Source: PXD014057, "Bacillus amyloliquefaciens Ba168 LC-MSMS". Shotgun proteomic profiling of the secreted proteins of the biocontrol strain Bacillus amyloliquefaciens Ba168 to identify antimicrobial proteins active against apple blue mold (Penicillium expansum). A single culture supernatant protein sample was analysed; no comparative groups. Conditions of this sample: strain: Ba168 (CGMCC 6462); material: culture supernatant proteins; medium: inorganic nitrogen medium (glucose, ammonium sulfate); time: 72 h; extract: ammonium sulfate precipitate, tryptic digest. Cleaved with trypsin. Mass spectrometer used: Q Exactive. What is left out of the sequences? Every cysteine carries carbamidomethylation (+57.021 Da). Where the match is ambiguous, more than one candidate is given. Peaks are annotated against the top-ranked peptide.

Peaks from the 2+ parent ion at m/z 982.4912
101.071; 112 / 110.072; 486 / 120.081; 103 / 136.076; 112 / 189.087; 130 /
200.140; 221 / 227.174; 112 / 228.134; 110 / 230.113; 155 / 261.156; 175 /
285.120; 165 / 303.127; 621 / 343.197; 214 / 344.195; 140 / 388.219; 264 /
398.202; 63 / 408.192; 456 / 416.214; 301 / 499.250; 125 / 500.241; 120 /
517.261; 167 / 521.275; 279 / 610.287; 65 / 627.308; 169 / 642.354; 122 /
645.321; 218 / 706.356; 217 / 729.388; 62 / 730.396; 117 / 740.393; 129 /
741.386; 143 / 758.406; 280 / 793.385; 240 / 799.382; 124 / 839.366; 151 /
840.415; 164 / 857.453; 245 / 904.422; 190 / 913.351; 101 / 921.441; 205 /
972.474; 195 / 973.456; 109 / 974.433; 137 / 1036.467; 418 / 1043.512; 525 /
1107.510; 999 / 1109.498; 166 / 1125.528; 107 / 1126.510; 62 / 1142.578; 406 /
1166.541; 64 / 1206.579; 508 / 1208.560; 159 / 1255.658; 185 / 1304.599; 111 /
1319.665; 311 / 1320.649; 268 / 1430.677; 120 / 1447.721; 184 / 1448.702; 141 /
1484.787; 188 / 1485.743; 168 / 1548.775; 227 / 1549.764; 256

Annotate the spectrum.
y2 (261.156); y3 (408.192); y4 (521.275); y6 (706.356); y7 (793.385); y8 (921.441); y9 (1036.467); y10 (1107.510); y11 (1206.579); y12 (1319.665); y13 (1447.721); y14 (1548.775); b2 (189.087); b3 (303.127); b4 (416.214); b5 (517.261); b6 (645.321); b7 (758.406); y3-CH4SO (344.195); y6-CH4SO (642.354); y7-CH4SO (729.388); y8-CH4SO (857.453); y8-NH3 (904.422); y9-CH4SO (972.474); y10-CH4SO (1043.512); y11-CH4SO (1142.578); y12-CH4SO (1255.658); b3-H2O (285.120); b4-H2O (398.202); b5-H2O (499.250); b5-NH3 (500.241); b6-H2O (627.308); b7-H2O (740.393); a4 (388.219); internal-NI-CO (200.140); internal-NI (228.134); internal-TQ (230.113); internal-ITQ (343.197); immonium Q (101.071)

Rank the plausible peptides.
- TSNITQLVADQSGQIM[+15.9949]NK	0.99

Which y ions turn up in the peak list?
y2, y3, y4, y6, y7, y8, y9, y10, y11, y12, y13 and y14.

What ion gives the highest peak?
The signal at m/z 1107.510 corresponds to y10, namely the last 10 residues (ADQSGQIMNK), charge 1+.

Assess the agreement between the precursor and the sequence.
Compared with the calculated m/z (982.4913), the error amounts to -0.1 ppm.

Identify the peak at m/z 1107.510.
That peak, m/z 1107.510, is y10: the last 10 residues (ADQSGQIMNK), charge 1+.